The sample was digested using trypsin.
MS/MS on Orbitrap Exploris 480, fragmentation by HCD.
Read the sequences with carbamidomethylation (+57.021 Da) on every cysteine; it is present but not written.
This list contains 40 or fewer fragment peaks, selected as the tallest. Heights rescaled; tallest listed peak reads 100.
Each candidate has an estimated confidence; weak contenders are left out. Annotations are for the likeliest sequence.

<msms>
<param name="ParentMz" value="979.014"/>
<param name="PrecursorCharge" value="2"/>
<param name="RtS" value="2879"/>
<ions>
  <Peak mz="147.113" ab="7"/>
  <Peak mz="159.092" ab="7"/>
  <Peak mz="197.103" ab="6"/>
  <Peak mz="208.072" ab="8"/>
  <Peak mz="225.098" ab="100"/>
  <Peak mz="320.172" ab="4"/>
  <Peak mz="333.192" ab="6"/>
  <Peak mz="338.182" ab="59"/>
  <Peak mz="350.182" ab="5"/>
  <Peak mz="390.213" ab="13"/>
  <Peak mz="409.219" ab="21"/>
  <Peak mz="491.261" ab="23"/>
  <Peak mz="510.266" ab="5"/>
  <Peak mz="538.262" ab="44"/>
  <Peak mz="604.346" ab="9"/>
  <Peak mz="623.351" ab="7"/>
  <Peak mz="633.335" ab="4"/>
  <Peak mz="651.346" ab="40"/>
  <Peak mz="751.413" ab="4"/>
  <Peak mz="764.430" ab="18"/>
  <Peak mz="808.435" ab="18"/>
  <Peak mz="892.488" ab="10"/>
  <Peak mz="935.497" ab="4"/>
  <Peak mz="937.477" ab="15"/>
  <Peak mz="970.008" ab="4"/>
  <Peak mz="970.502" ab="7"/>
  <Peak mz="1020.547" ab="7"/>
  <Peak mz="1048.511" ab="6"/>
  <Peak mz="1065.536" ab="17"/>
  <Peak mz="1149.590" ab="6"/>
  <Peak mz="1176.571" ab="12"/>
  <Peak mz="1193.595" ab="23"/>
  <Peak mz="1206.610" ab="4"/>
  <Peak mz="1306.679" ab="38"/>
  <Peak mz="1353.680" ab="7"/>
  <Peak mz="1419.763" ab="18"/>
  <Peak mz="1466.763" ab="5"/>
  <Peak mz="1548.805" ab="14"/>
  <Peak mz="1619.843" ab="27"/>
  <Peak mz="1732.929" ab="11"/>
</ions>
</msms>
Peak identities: 147.113 -> y1; 159.092 -> immonium W; 197.103 -> a2; 225.098 -> b2; 320.172 -> b3-H2O; 333.192 -> y2; 338.182 -> b3; 390.213 -> y3; 409.219 -> b4; 491.261 -> y4; 510.266 -> a5; 538.262 -> b5; 604.346 -> y5; 623.351 -> a6; 633.335 -> b6-H2O; 651.346 -> b6; 751.413 -> y6; 764.430 -> b7; 808.435 -> y7; 892.488 -> b8; 935.497 -> y16++; 937.477 -> y8; 970.008 -> precursor-H2O++; 970.502 -> precursor-NH3++; 1020.547 -> b9; 1048.511 -> y9-NH3; 1065.536 -> y9; 1149.590 -> b10; 1176.571 -> y10-NH3; 1193.595 -> y10; 1206.610 -> b11; 1306.679 -> y11; 1353.680 -> b12; 1419.763 -> y12; 1466.763 -> b13; 1548.805 -> y13; 1619.843 -> y14; 1732.929 -> y15
Top hit: SHIAEILQQEGFITGWK
How sure: 99%
PTMs: none | Intensity explained: 98% | Protein match: Small ribosomal subunit protein uS8 (rpsH, A0A2A2UIA6) | Location: 34-50 | Taxon: Streptomyces albidoflavus | Observed mass: 1956.013 Da | Order taken from the database: none